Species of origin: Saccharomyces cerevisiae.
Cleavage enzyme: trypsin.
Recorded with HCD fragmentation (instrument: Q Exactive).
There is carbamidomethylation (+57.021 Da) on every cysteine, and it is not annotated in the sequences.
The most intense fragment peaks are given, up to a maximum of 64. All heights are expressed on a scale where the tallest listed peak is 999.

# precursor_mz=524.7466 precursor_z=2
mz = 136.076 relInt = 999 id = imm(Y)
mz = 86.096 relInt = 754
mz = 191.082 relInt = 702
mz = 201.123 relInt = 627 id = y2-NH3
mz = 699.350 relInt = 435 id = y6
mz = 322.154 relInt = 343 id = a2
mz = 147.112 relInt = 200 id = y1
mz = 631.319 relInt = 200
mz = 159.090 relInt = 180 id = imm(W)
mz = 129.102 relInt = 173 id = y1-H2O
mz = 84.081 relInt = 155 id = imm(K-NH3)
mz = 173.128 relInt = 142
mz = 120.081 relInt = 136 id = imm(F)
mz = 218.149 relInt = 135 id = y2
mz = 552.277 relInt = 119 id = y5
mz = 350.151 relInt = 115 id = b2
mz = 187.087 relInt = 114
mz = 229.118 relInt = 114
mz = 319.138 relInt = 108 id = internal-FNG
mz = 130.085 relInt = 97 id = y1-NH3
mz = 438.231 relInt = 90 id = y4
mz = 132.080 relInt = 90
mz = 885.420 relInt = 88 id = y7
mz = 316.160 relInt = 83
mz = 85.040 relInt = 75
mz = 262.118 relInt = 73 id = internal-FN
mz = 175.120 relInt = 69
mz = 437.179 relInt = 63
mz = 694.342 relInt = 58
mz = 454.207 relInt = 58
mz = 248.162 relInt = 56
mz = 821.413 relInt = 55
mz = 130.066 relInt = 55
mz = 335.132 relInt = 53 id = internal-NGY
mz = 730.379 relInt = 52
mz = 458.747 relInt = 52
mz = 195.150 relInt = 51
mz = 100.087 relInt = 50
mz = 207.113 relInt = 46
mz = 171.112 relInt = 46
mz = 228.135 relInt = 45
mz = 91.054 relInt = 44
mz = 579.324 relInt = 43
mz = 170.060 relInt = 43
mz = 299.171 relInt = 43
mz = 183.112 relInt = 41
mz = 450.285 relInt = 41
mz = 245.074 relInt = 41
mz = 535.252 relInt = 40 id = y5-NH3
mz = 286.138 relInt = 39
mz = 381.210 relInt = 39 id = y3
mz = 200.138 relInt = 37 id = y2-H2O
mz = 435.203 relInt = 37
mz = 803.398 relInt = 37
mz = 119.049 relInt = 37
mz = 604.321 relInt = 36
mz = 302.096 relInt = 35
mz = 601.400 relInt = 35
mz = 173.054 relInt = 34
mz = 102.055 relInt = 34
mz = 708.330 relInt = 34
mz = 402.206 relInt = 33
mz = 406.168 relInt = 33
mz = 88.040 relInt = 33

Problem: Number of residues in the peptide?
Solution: Length: 8 residues.

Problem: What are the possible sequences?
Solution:
  YWFNGYAK - 99%

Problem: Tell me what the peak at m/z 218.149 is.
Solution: At m/z 218.149: y2, corresponding to the last 2 residues (AK), charge 1+.

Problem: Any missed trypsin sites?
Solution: None present.